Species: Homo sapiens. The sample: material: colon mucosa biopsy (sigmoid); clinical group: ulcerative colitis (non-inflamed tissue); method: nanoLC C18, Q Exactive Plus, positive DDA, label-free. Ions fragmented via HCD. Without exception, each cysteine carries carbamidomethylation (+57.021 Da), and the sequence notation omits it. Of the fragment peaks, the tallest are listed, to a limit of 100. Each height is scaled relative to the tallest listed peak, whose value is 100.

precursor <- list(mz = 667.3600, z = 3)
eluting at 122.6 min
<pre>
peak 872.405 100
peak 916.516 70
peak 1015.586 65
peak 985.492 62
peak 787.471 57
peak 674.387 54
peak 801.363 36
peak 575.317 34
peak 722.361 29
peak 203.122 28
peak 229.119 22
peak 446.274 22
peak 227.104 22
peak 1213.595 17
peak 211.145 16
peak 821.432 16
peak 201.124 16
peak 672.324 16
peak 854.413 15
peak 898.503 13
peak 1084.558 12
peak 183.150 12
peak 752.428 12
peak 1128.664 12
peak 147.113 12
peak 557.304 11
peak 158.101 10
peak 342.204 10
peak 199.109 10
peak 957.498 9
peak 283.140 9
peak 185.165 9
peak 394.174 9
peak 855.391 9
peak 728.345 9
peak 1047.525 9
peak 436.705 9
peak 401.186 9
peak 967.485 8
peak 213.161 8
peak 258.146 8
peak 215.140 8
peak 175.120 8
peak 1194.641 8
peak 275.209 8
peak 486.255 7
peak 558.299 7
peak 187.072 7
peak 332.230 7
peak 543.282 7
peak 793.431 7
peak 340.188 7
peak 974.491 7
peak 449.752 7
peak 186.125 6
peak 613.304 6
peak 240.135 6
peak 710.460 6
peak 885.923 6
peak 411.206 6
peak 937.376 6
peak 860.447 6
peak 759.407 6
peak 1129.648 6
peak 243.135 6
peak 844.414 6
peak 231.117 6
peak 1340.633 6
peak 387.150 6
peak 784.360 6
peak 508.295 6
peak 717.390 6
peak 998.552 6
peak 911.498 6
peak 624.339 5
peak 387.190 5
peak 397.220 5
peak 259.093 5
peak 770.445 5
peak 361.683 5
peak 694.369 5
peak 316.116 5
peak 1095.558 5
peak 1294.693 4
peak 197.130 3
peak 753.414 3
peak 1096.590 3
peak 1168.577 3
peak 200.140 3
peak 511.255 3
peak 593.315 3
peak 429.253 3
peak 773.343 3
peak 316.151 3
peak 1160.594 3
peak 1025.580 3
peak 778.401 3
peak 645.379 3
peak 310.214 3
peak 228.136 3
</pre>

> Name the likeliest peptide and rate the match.
KEEVGEEAIVELVENGKK (prob. 99%)

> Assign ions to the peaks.
y1 at 147.113 | y2 at 275.209 | y3 at 332.230 | y4 at 446.274 | y5 at 575.317 | y6 at 674.387 | y7 at 787.471 | y8 at 916.516 | y9 at 1015.586 | y9++ at 508.295 | y10 at 1128.664 | b2 at 258.146 | b3 at 387.190 | b4 at 486.255 | b5 at 543.282 | b6 at 672.324 | b7 at 801.363 | b7++ at 401.186 | b8 at 872.405 | b8++ at 436.705 | b9 at 985.492 | b10 at 1084.558 | b11 at 1213.595 | y4-NH3 at 429.253 | y5-H2O at 557.304 | y7-NH3 at 770.445 | y8-H2O at 898.503 | y8-H2O++ at 449.752 | y9-NH3 at 998.552 | b2-H2O at 240.135 | b9-H2O at 967.485 | a8 at 844.414 | a9 at 957.498 | int. IV-CO at 185.165 | int. GK at 186.125 | int. GE at 187.072 | int. EV-CO at 201.124 | int. IV at 213.161 | int. EL-CO at 215.140 | int. EV at 229.119 | int. EL at 243.135 | int. EE at 259.093 | int. GEE at 316.116 | int. IVE at 342.204 | int. GEEA at 387.150

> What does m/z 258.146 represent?
Peak at m/z 258.146, assigned b2: the first 2 residues (KE), charge 1+.

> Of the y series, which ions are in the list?
y1, y2, y3, y4, y5, y6, y7, y8, y9 and y10.